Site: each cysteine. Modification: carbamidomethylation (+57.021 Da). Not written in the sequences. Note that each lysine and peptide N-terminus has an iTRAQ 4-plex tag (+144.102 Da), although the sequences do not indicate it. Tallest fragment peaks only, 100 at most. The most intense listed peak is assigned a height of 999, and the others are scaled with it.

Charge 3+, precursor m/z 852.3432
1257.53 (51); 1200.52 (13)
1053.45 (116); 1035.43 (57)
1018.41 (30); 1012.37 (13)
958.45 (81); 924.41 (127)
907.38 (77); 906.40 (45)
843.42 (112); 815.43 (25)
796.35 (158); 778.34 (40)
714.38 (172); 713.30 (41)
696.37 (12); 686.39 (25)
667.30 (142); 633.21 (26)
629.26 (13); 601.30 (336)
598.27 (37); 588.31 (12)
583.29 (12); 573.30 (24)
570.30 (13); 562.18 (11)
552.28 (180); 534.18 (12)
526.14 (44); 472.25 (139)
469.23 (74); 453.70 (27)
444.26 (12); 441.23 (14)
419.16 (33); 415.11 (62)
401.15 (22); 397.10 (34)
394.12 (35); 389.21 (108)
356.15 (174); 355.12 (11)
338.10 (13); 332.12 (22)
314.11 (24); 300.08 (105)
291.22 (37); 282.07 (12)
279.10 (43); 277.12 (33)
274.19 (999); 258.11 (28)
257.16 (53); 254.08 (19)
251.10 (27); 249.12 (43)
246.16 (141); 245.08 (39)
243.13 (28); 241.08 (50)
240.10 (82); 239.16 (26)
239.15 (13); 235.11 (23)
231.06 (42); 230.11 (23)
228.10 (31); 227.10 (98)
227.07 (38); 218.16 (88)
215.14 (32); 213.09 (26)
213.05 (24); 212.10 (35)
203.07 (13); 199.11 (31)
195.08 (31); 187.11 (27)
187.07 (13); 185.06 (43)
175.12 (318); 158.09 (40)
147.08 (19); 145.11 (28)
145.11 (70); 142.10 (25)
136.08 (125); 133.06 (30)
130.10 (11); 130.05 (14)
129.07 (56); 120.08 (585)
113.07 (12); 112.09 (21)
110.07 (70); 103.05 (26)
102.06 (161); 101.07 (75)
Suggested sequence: TPEELEDDS[+79.9663]DFEQEDYDVR
Estimated probability: 99%
Other candidates: none
PTMs: phosphorylation on S9; Chemical formula: C101[13C]3H152N24[15N]O48P; Mass error: +1.9 ppm; Explained intensity: 83%; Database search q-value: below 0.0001; Taxon: Mus musculus; Neutral mass: 2554.008 Da
Marked peaks:
175.12	y(1) +R
274.19	y(2) +V
389.21	y(3) +D
552.28	y(4) +Y
667.30	y(5) +D
796.35	y(6) +E
924.41	y(7) +Q
1053.45	y(8) +E
1200.52	y(9) +F
246.16	b(1) +T
472.25	b(3) +PE
601.30	b(4) +E
714.38	b(5) +L
843.42	b(6) +E
958.45	b(7) +D
158.09	y(1)-NH3
257.16	y(2)-NH3
778.34	y(6)-H2O
906.40	y(7)-H2O
907.38	y(7)-NH3
453.70	y(7)-H2O++
1035.43	y(8)-H2O
583.29	b(4)-H2O
696.37	b(5)-H2O
1257.53	b(10)-H3PO4
218.16	a(1)
444.26	a(3)
573.30	a(4)
686.39	a(5)
815.43	a(6)
199.11	internal PE-CO
203.07	internal DD-CO
215.14	internal EL-CO
227.07	internal ED-H2O
227.10	internal PE
230.11	internal EQ-CO
231.06	internal DD
240.10	internal EQ-H2O
243.13	internal EL
245.08	internal ED
249.12	internal FE-CO
251.10	internal DY-CO
258.11	internal EQ
277.12	internal FE
279.10	internal DY
356.15	internal PEE
394.12	internal DYD
469.23	internal PEEL
598.27	internal PEELE
713.30	internal PEELED
101.07	immonium Q
102.06	immonium E
112.09	immonium R-NH3
120.08	immonium F
136.08	immonium Y
145.11	tag ion

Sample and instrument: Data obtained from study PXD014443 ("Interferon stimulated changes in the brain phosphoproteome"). This sample is of Mus musculus origin. Urea/thiourea lysis, reduction/alkylation, trypsin digestion, 4-plex iTRAQ labelling, phosphopeptide enrichment into single, multi and non-phosphorylated pools, offline HILIC fractionation (10 fractions), DDA on Q Exactive Plus. Sample details: material: primary astrocytes; extract: singly phosphorylated peptides; fraction: 2. The proteins underwent trypsin digestion.